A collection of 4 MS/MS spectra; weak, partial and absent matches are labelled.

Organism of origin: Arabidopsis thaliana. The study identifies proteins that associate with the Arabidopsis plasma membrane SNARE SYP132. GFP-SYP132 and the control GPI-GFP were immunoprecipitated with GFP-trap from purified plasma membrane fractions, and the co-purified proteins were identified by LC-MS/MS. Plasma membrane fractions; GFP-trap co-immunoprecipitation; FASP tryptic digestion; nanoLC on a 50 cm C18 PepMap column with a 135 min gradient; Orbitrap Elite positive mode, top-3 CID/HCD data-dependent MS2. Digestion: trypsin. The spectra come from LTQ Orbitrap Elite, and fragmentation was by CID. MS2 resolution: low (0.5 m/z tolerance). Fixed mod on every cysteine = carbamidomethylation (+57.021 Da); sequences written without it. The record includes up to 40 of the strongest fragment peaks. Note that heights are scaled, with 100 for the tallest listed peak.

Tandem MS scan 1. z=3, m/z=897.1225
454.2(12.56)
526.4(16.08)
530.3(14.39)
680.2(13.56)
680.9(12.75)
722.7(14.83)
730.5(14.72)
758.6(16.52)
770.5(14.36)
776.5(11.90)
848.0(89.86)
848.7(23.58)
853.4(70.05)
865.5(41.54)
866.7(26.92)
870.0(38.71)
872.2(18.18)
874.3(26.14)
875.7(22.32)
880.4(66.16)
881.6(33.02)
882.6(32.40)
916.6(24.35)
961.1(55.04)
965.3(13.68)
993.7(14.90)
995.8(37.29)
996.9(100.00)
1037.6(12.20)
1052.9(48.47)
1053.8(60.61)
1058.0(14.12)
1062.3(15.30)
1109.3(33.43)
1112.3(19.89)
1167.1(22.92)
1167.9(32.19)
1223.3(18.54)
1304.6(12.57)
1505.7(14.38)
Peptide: N(+0.98)LQDIIAILGM(+15.99)DELSEDDKLTVAR [55%] / NLQ(+0.98)DIIAILGM(+15.99)DELSEDDKLTVAR [20%] / NLQDIIAILGM(+15.99)DELSEDDKLTVAR selected as M+1 [5%] / something else [20%]
Neutral mass: 2688.346 Da
Peak labels for the leading candidate: 722.7 = b13^2; 848.0 = y15^2; 961.1 = y17^2; 995.8 = b9; 996.9 = y18^2; 1052.9 = b10 or y19^2; 1167.1 = y21^2

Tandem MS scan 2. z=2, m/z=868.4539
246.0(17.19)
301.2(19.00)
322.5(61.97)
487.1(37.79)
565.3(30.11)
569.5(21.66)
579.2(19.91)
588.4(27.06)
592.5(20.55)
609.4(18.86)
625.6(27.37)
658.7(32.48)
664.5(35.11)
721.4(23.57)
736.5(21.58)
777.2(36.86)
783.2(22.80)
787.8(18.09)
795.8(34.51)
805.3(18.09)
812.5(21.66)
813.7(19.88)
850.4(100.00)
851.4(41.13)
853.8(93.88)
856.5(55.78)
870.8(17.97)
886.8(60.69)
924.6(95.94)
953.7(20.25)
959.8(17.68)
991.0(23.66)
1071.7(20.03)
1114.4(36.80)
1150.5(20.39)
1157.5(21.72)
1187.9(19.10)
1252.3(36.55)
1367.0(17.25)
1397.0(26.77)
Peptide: NEQDVLLFIDNIFR [99%]
Matched intensity: 32%; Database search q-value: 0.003; From protein: ATP synthase subunit beta, chloroplastic (atpB, P19366); Location: 264-277; Neutral mass: 1734.893 Da; Order taken from the database: N1-D4, N11-I12, F13-R14
Peak labels: 322.5 = y2; 487.1 = b4; 569.5 = b5-17; 625.6 = y10^2; 664.5 = y5; 777.2 = y6; 812.5 = b7; 924.6 = y7; 959.8 = b8; 1150.5 = y9; 1187.9 = b10; 1397.0 = b12-18

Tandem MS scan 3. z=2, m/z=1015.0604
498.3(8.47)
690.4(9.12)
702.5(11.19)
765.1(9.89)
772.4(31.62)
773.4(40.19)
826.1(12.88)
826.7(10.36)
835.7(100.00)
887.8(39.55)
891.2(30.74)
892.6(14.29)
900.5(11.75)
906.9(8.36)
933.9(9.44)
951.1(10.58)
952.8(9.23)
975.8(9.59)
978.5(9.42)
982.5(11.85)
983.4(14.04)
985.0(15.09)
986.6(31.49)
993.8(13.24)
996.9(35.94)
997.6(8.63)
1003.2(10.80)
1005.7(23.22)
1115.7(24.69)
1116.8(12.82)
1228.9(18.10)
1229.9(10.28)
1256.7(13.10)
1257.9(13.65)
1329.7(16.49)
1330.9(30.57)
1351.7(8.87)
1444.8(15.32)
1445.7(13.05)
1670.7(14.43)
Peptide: TKEPKDTLEVDAALIATGR selected as M+1 [90%]
Matched intensity: 53%; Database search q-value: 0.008; Neutral mass: 2028.106 Da (M+1 peak); Order taken from the database: T1-E3, P4-K5, A12-R19
Peak labels: 772.4 = y8; 826.7 = y16-18^2; 835.7 = y16^2; 887.8 = y9; 891.2 = y17-18^2; 986.6 = y10; 1005.7 = p-18^2; 1115.7 = y11; 1116.8 = y11 iso1; 1228.9 = y12; 1229.9 = y12 iso1; 1256.7 = b11; 1329.7 = y13; 1444.8 = y14; 1445.7 = y14 iso1

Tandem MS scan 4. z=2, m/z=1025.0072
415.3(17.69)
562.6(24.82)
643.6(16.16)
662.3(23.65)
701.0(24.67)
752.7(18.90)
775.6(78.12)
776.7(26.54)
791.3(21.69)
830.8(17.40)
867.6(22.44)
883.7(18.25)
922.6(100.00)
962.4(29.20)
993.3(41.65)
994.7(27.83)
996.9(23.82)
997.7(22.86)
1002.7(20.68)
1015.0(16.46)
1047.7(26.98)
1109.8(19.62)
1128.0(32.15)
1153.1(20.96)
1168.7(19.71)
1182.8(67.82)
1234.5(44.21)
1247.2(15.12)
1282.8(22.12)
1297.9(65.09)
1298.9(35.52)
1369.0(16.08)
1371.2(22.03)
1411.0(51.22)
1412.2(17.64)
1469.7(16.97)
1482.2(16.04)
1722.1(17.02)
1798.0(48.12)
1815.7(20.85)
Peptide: GFTN(+0.98)FALDFLM(+15.99)GGVSAAVSK [80%] / something else [20%]
Neutral mass: 2048.000 Da
Peak labels: 562.6 = y6; 643.6 = y7-18; 752.7 = b7; 775.6 = y9; 776.7 = y9 iso1; 867.6 = b8; 922.6 = y10; 996.9 = y19^2 or b9-18; 1109.8 = b10-18; 1182.8 = y12; 1297.9 = y13; 1298.9 = y13 iso1; 1411.0 = y14; 1412.2 = y14 iso1; 1469.7 = b14-18; 1482.2 = y15; 1798.0 = b18-18